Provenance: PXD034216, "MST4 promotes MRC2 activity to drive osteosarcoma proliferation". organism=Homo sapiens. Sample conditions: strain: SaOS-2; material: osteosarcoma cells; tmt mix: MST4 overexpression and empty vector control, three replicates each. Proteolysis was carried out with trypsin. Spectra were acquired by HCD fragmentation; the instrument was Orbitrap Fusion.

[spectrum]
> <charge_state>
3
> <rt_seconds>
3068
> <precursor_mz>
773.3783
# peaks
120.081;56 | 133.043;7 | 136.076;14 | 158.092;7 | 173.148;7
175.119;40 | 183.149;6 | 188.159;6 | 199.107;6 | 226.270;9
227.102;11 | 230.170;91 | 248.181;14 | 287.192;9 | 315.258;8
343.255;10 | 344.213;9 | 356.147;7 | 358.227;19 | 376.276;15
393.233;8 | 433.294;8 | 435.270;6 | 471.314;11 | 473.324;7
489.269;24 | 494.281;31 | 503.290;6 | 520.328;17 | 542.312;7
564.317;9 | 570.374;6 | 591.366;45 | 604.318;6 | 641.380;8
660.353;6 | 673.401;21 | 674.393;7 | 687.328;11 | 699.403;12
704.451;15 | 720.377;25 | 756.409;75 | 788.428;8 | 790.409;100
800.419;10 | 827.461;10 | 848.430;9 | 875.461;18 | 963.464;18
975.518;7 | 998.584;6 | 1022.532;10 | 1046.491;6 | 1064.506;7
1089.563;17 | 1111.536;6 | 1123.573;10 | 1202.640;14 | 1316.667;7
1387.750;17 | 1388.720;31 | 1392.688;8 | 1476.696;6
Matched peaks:
175.119	y1 +R
503.290	y4 +TLN
673.401	y6 +GL
788.428	y7 +D
875.461	y8 +S
1022.532	y9 +F
1123.573	y10 +T
393.233	b1 +(tmt)-Y
494.281	b2 +T
720.377	b4 +PE
848.430	b5 +Q
963.464	b6 +D
1064.506	b7 +T
158.092	y1-NH3
1046.491	b7-H2O
120.081	Imm-F
136.076	Imm-Y
230.170	whole tag
ID: (tmt)-YTPEQDTMTFSDGLTLNR [99%]
Modified residues: a TMT 6/10/11-plex tag on the N-terminus | Formula: C97[13C]4H157N24[15N]O35S | Monoisotopic mass: 2317.1099 Da | Precursor error: +1.4 ppm | Matched intensity: 37% | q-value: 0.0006 | Measured neutral mass: 2317.113 Da